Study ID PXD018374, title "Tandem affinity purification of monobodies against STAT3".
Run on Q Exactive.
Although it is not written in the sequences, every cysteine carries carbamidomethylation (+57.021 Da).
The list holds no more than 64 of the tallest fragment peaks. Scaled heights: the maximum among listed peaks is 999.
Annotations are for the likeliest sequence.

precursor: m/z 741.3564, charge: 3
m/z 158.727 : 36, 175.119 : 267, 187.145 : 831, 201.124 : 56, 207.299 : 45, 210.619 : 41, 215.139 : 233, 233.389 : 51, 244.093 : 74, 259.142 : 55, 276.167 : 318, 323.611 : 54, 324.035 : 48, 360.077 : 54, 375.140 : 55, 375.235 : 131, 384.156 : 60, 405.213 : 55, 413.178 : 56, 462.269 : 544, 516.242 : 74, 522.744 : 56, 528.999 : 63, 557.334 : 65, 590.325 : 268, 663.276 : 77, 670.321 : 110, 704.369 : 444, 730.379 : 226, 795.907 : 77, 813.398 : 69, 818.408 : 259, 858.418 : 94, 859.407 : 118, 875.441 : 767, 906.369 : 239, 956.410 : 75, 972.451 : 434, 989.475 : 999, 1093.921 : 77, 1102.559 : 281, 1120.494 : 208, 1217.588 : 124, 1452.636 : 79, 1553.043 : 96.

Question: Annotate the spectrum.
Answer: 175.12 y1 | 276.17 y2 | 375.24 y3 | 462.27 y4 | 590.33 y5 | 704.37 y6 | 818.41 y7 | 875.44 y8 | 989.48 y9 | 1102.56 y10 | 1217.59 y11 | 215.14 b2 | 730.38 b7 | 1120.49 b10 | 259.14 y2-NH3 | 972.45 y9-NH3 | 859.41 b8-H2O | 187.15 a2 | 201.12 int. VT | 244.09 int. QD

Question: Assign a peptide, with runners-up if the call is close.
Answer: TLKSQGDM(ox)QDLNGNNQSVTR
Posterior probability: 0.99
Close rivals: n/a

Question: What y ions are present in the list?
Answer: y1, y2, y3, y4, y5, y6, y7, y8, y9, y10 and y11.

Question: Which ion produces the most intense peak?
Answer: m/z 989.475 = y9; the last 9 residues (NGNNQSVTR), charge 1+.

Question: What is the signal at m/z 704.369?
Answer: What appears at m/z 704.369 is y6, namely the last 6 residues (NQSVTR), charge 1+.

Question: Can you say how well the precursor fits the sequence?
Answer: Error +3.6 ppm vs. calculated m/z 741.3537.